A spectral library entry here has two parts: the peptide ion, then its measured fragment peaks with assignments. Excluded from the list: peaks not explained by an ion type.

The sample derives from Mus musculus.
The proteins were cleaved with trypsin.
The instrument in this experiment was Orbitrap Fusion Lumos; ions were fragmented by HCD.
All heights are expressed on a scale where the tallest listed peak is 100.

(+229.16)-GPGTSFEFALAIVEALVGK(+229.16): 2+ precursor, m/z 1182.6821
1719.922/21 b15
1648.888/18 b14
1519.839/23 b13
1420.773/27 b12
1312.851/13 y11
1307.688/100 b11
1279.695/10 a11
1241.811/12 y10
1236.651/59 b10
1208.655/14 a10
1173.678/9 p-H2O++
1128.723/22 y9
1123.567/82 b9
1057.684/18 y8
1052.531/42 b8
1024.535/16 a8
944.601/27 y7
905.459/49 b7
877.462/16 a7
845.532/22 y6
776.416/13 b6
748.423/13 a6
716.491/23 y5
645.451/15 y4
629.347/18 b5
542.314/13 b4
532.367/23 y3
433.298/45 y2
376.276/23 y1
287.192/8 b1
230.170/63 cleaved tag
120.081/9 immonium F
Match probability: 0.99

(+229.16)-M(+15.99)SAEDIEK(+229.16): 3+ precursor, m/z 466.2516
862.472/1 y5
779.344/44 b5
761.334/3 b5-H2O
733.429/7 y4
715.423/1 y4-H2O
715.346/98 b5-CH4SO
664.317/14 b4
636.322/2 a4
618.403/12 y3
600.319/18 b4-CH4SO
535.275/21 b3
517.264/2 b3-H2O
507.280/7 a3
505.319/100 y2
487.308/20 y2-H2O
471.277/13 b3-CH4SO
464.238/32 b2
446.227/9 b2-H2O
436.243/4 a2
400.240/9 b2-CH4SO
377.206/13 b1
376.276/69 y1
359.249/2 y1-NH3
245.077/3 int. ED
244.157/5 y2-H2O++
230.170/24 cleaved tag
227.066/5 int. ED-H2O
Match probability: 0.99

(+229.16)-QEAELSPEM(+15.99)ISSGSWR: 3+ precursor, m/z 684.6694
1188.562/5 y11-CH4SO
1165.529/7 y10
1113.561/8 b8
1101.531/30 y10-CH4SO
1068.476/7 y9
1050.467/2 y9-H2O
1004.478/20 y9-CH4SO
939.434/11 y8
887.466/50 b6
875.436/32 y8-CH4SO
869.456/20 b6-H2O
859.471/11 a6
800.435/50 b5
792.399/33 y7
772.440/9 a5
687.351/100 b4
679.316/61 y6
662.290/2 y6-NH3
661.304/3 y6-H2O
659.356/14 a4
592.284/17 y5
583.269/4 y10++
558.308/24 b3
551.271/3 y10-CH4SO++
530.314/3 a3
505.252/9 y4
488.225/2 y4-NH3
487.271/19 b2
461.170/2 int. SPEM(+15.99)
459.276/3 a2
448.231/2 y3
374.138/17 int. PEM(+15.99)
361.198/3 y2
358.229/8 b1
344.172/5 y2-NH3
330.234/3 a1
314.135/3 int. SPE
277.085/2 int. EM(+15.99)
259.075/2 int. EM(+15.99)-H2O
230.170/5 cleaved tag
227.102/16 int. PE
199.108/9 int. PE-CO
185.092/2 int. SP
175.119/7 y1
159.091/4 immonium W
157.097/2 int. SP-CO
Match probability: 0.99

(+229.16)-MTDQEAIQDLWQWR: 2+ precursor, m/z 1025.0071
1472.729/12 y11
1262.599/24 b9 13C
1261.596/22 b9
1018.509/20 b7
905.424/30 b6
834.386/25 b5
806.389/11 a5
788.420/56 y5
577.286/46 b3
361.211/20 b1
333.216/15 a1
230.170/100 cleaved tag
175.119/26 y1
159.092/83 immonium W
Match probability: 0.99